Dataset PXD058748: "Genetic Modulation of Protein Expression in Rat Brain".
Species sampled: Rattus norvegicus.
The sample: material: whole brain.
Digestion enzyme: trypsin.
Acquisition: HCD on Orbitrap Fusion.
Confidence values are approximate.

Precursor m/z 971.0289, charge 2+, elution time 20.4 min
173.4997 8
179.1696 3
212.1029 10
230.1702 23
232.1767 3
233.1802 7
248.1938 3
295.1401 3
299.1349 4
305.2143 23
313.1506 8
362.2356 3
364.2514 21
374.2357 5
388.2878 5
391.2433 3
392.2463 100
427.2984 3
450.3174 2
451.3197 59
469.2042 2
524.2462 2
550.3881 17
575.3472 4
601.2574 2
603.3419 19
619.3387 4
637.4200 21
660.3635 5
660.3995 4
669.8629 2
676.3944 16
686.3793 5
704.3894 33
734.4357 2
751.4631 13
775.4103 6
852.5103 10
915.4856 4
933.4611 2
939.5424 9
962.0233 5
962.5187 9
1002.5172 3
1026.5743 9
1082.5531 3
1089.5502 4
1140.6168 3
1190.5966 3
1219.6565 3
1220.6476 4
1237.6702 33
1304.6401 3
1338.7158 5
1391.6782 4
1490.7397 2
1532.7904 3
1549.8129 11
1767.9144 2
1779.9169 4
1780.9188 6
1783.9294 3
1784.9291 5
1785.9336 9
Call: [TMTpro]-SPNTPNSSTNSVK[TMTpro]
Confidence: very strong, 99%
PTMs: a TMTpro tag on the N-terminus and a TMTpro tag on K13
Bonds covered: 11 of 12
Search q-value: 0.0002
Residues the ladder does not order: P2-N3
Identified fragments:
451.3197  y1 +K[TMTpro]
550.3881  y2 +V
637.4200  y3 +S
751.4631  y4 +N
852.5103  y5 +T
939.5424  y6 +S
1026.5743  y7 +S
1140.6168  y8 +N
1237.6702  y9 +P
619.3387  y9++
1338.7158  y10 +T
669.8629  y10++
1549.8129  y12 +PN
775.4103  y12++
392.2463  b1 +[TMTpro]-S
603.3419  b3 +PN
704.3894  b4 +T
915.4856  b6 +PN
1002.5172  b7 +S
1089.5502  b8 +S
1190.5966  b9 +T
1304.6401  b10 +N
1391.6782  b11 +S
1490.7397  b12 +V
734.4357  y4-NH3
1219.6565  y9-H2O
1220.6476  y9-NH3
1532.7904  y12-NH3
686.3793  b4-H2O
364.2514  a1
575.3472  a3
676.3944  a4
962.0233  precursor-H2O++
962.5187  precursor-NH3++
212.1029  int(PN)
295.1401  int(PNT-H2O)
299.1349  int(PNS)
313.1506  int(PNT)
524.2462  int(PNTPN)
601.2574  int(PNSSTN)
305.2143  tag ion